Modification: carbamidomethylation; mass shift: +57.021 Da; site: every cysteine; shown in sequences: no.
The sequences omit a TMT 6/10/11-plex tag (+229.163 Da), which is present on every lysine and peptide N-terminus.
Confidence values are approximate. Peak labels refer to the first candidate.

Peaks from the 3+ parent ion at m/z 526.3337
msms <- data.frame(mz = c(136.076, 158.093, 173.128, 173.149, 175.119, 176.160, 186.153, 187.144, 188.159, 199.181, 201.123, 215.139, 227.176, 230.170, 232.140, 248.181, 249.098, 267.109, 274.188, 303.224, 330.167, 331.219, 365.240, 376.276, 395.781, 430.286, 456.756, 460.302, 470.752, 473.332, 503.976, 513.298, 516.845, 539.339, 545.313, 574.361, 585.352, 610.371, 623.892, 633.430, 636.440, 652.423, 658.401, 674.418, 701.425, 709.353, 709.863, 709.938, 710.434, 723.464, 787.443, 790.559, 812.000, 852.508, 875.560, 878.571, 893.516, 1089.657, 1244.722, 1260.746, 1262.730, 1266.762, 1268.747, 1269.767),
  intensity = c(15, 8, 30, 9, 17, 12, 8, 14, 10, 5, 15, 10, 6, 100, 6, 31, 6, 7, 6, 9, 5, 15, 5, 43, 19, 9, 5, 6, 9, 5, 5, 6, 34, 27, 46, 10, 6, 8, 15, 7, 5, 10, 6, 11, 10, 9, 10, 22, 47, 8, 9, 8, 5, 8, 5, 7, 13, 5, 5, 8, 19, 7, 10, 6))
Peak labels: 376.276 y1 +K, 790.559 y3 +GK, 395.781 y3++, 460.302 y4++ +E, 516.845 y5++ +I, 574.361 y6++ +D, 623.892 y7++ +V, 331.219 b1 +T, 430.286 b2 +V, 545.313 b3 +D, 658.401 b4 +I, 787.443 b5 +E, 303.224 a1, 230.170 cleaved tag
What it could be:
1. TVDIEGKK: firm, 99%
Modified residues: only the fixed ones; Formula: C62[13C]12H128N13[15N]3O20; Calculated monoisotopic mass: 1575.9804 Da; Precursor error: -0.7 ppm; Matched intensity: 38%; From protein: Ras-related protein Rab-13 (RAB13, P51153); Residues: 49-56; Species: Homo sapiens; Precursor neutral mass: 1575.979 Da; Residues the ladder does not order: G6-K7

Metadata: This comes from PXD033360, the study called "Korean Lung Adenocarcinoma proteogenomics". The sample was obtained from Homo sapiens. Sample details: material: lung tissue; clinical group: never-smoker lung adenocarcinoma without EGFR or ALK alteration; extract: tryptic peptides, high-pH reversed-phase fraction, global proteome; fraction: 3. Enzyme: trypsin. Which instrument and fragmentation? Q Exactive and HCD.